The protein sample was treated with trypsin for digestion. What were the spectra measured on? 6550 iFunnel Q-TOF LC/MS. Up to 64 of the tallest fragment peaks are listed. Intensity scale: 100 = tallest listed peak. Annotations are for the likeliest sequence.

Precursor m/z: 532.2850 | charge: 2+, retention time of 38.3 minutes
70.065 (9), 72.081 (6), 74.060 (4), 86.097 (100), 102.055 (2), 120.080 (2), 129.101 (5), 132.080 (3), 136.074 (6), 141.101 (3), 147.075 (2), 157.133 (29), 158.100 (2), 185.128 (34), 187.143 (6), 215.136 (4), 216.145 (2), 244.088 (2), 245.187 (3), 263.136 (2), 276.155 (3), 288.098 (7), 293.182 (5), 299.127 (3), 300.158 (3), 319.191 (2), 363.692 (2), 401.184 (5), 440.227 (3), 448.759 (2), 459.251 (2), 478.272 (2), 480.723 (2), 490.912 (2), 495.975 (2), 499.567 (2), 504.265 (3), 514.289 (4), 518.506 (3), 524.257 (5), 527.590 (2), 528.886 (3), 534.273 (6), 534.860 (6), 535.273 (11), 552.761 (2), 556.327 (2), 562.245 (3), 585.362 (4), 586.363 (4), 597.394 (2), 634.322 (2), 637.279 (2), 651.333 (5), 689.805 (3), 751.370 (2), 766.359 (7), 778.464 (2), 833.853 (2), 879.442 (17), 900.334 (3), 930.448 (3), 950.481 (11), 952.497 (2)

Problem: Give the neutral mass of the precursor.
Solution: The calculation (m/z − 1.00728) × 2 returns 1062.555 Da.

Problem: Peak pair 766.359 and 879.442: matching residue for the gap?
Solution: Gap of 113.083 observed, consistent with residue mass 113.084 for leucine or isoleucine (L/I).

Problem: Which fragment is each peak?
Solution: 276.155 (y2 +EK), 504.265 (y4 +DI), 651.333 (y5 +F), 766.359 (y6 +D), 879.442 (y7 +L), 440.227 (y7^2), 950.481 (y8 +A), 185.128 (b2 +IA), 129.101 (y1-H2O), 157.133 (a2), 86.097 (imm(L/I)), 102.055 (imm(E)), 120.080 (imm(F))

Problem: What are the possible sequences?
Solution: IALDFDIEK [0.99]

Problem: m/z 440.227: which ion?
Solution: The ion y7^2 accounts for m/z 440.227: the last 7 residues (LDFDIEK), charge 2+.

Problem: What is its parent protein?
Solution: Cytochrome c1 (petC, G4T0P7), residues 63 to 71.

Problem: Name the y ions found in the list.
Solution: y2, y4, y5, y6, y7 and y8.